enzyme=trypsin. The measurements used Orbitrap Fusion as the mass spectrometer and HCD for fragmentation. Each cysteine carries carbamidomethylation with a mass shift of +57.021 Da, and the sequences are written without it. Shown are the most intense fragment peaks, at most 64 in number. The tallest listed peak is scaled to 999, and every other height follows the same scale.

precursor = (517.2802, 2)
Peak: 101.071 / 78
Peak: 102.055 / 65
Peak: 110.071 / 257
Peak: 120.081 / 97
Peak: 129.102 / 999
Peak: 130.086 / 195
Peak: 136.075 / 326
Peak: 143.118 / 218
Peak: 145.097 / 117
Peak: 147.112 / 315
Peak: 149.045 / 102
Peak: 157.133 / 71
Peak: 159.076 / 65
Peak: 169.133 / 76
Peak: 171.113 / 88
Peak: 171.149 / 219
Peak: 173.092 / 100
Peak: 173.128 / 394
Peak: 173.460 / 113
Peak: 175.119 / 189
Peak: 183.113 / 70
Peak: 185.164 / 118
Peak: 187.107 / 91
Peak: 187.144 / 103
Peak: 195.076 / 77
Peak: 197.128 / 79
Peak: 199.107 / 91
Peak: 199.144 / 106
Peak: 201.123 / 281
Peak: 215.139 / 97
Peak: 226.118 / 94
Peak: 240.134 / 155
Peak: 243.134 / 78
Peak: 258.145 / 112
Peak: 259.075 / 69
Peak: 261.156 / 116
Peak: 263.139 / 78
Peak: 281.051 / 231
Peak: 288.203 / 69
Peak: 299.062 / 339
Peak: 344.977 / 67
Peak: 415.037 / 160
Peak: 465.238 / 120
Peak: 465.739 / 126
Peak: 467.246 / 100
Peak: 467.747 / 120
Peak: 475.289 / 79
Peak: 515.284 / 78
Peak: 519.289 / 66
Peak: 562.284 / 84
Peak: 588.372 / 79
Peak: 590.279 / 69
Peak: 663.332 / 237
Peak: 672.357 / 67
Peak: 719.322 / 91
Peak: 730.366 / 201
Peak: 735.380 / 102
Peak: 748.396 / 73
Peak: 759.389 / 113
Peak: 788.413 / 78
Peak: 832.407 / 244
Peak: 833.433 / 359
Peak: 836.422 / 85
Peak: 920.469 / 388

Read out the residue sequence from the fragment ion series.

Since the precursor at m/z 517.2802 has charge 2+, its neutral mass is 1032.546 Da.

y series from the C-terminal end, starting value H2O + H+ (19.018):
y1 147.112: +128.094 = K
y ion 562.284: +415.172 = a stretch that the mass alone does not identify
y ion 663.332: +101.048 = T
y ion 833.433: +170.101 = a mass that would fit A + V, or G + L/I
y ion 920.469: +87.036 = S
The gap from the last y ion to the whole peptide (MH+) is 113.08, which corresponds to L/I

The b ladder begins at 1.007 (a proton) and is read from the N-terminus:
b2 201.123: +200.116 = a mass that would fit L/I + S, or T + V
b3 258.145: +57.022 = G

From b 258.145, y 663.332 and the neutral mass: 113.08 = L/I

Putting the steps together: LSGLT<gap 415.172>K. This is not a full sequence. I and L are not distinguished.

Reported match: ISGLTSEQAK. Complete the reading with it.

415.172 = SEQA (calculated 415.170)
Total: 1032.545 Da calculated, 1032.546 Da from the precursor.

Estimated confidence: 99%
Peaks accounted for:
147.112: y_1
562.284: y_5
663.332: y_6
833.433: y_8
920.469: y_9
201.123: b_2
258.145: b_3
129.102: y_1-H2O
130.086: y_1-NH3
759.389: y_7-NH3
183.113: b_2-H2O
240.134: b_3-H2O
173.128: a_2
101.071: imm(Q)
102.055: imm(E)